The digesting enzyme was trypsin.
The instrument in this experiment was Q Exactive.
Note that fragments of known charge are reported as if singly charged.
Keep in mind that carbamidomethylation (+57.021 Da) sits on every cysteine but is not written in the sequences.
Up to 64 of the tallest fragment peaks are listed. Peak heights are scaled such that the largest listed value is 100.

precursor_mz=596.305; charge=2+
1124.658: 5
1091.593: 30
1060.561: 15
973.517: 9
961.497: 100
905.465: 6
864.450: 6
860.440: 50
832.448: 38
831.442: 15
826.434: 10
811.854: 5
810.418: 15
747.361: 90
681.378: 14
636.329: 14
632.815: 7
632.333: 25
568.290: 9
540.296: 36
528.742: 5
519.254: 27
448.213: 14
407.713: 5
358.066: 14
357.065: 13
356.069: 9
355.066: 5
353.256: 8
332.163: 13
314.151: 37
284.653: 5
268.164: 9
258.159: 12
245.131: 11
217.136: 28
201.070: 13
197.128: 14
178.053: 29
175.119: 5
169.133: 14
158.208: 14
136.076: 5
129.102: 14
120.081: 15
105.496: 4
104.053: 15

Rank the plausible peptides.
MSLIDLAGSER
Posterior probability: 99%

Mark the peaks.
imm(M) 104.053
y1 175.119
b2-H2O 201.070
b3-H2O 314.151
b3 332.163
y4 448.213
y5 519.254
y6 632.333
y7 747.361
y8 860.440
y9 973.517
y10 1060.561